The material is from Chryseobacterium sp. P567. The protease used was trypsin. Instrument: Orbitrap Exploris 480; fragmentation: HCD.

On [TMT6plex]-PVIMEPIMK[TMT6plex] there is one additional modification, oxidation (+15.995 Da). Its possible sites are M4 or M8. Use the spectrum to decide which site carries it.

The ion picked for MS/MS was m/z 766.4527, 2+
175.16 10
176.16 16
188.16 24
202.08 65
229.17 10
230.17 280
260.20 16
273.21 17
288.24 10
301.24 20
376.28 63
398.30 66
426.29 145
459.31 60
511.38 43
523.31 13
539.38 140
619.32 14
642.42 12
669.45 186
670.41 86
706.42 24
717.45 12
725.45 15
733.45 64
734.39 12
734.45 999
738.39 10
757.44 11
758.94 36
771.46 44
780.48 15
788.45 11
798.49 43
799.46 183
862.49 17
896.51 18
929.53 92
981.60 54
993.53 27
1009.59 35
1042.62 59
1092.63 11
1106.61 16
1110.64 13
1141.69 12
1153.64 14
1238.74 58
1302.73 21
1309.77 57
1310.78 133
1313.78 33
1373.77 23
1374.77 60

site: M8 | peptide: [TMT6plex]-PVIMEPIM[Oxidation]K[TMT6plex]. Ion evidence (b4 at 670.41, y4 at 733.45 and b5 at 799.46) fits M8, not M4.

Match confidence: near certain
Identified fragments: 376.28: y1 +K[TMT6plex] | 523.31: y2 +M[Oxidation] | 733.45: y4 +PI | 862.49: y5 +E | 993.53: y6 +M | 1106.61: y7 +I | 426.29: b2 +[TMT6plex]-PV | 539.38: b3 +I | 670.41: b4 +M | 799.46: b5 +E | 896.51: b6 +P | 1009.59: b7 +I | 459.31: y2-CH4SO | 669.45: y4-CH4SO | 798.49: y5-CH4SO | 929.53: y6-CH4SO | 1042.62: y7-CH4SO | 1141.69: y8-CH4SO | 1092.63: b8-CH4SO | 398.30: a2 | 511.38: a3 | 642.42: a4 | 771.46: a5 | 981.60: a7 | 734.45: precursor-CH4SO++ | 757.44: precursor-H2O++ | 230.17: whole tag